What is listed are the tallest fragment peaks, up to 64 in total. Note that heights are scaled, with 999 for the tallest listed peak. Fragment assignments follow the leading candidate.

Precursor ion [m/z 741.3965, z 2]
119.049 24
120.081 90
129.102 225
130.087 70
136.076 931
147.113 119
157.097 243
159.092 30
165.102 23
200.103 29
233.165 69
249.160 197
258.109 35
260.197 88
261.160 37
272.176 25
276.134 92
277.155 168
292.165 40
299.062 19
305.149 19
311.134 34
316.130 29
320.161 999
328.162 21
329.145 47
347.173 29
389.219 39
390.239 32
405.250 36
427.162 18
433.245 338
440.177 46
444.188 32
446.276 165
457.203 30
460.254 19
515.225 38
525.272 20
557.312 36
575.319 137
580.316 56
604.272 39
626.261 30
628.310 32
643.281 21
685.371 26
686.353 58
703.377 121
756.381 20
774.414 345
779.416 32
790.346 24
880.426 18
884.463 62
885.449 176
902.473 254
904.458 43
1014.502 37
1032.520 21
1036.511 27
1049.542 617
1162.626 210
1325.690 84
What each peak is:
immonium F	120.081
a1	129.102
y1-NH3	130.087
immonium Y	136.076
y1	147.113
b1	157.097
immonium W	159.092
int. QA	200.103
int. LF-CO	233.165
int. YL-CO	249.160
int. QE	258.109
y2	260.197
int. LF	261.160
int. FQ	276.134
int. YL	277.155
a2	292.165
int. AQE-H2O	311.134
int. EW	316.130
b2	320.161
int. QAQ	328.162
int. AQE	329.145
int. FQA	347.173
int. LFQ	389.219
a3	405.250
b3	433.245
int. QEW	444.188
y3	446.276
int. QAQE	457.203
int. LFQA	460.254
int. AQEW	515.225
y8(2+)	525.272
y4-H2O	557.312
y4	575.319
b4	580.316
y5-H2O	685.371
y5-NH3	686.353
y5	703.377
y6	774.414
b6	779.416
y7-H2O	884.463
y7-NH3	885.449
y7	902.473
y8-NH3	1032.520
b8	1036.511
y8	1049.542
y9	1162.626
y10	1325.690
Putative peptide: (carb)-LYLFQAQEWLK
Probability correct: 99%
Modifications: carbamylation on the N-terminus
Molecular formula: C72H104N16O18
Matched intensity: 93%
Species: Homo sapiens
Stretches of unproven order: none

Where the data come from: Organism(s): Homo sapiens. Protease for the digest: trypsin. These are HCD spectra.